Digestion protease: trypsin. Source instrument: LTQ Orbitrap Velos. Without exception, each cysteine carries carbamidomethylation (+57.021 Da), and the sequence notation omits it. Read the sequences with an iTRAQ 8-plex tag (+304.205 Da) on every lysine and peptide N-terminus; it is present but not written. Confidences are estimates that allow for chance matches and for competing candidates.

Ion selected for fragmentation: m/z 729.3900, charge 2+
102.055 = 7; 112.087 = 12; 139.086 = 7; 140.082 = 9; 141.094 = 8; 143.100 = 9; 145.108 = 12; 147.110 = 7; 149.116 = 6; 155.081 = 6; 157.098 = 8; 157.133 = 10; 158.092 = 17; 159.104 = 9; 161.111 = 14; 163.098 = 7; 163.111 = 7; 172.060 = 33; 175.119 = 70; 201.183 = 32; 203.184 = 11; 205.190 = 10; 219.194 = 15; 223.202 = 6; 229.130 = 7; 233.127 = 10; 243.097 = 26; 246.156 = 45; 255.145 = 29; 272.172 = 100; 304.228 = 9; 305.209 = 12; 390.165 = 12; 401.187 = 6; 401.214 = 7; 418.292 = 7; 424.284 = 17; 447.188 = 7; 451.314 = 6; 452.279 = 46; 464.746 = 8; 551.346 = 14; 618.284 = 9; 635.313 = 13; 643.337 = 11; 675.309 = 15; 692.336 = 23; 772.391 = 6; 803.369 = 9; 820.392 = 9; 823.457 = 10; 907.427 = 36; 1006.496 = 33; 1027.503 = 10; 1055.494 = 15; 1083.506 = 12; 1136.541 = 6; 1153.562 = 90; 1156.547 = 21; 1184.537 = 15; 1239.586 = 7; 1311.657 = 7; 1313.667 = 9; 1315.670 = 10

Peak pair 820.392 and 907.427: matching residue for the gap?
The spacing of 87.035 matches serine (S), whose residue mass is 87.032.

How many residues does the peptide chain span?
10 residues long.

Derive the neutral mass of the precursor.
A neutral mass of 1456.765 Da follows from (m/z − 1.00728) × 2.

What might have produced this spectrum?
FVSQGPYQ[Deamidated]AR (secure)

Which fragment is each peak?
- 175.12: y(1)+
- 452.28: b(1)+
- 246.16: y(2)+
- 907.43: y(8)+
- 1006.50: y(9)+
- 692.34: y(6)+
- 158.09: y(1)-NH3+
- 424.28: a(1)+
- 675.31: y(6)-NH3+
- 551.35: b(2)+
- 635.31: y(5)+
- 112.09: Imm-R-NH3
- 390.17: internal PYQ[Deamidated]
- 823.46: b(5)+
- 803.37: y(7)-NH3+
- 820.39: y(7)+
- 618.28: y(5)-NH3+
- 229.13: y(2)-NH3+
- 447.19: internal GPYQ[Deamidated]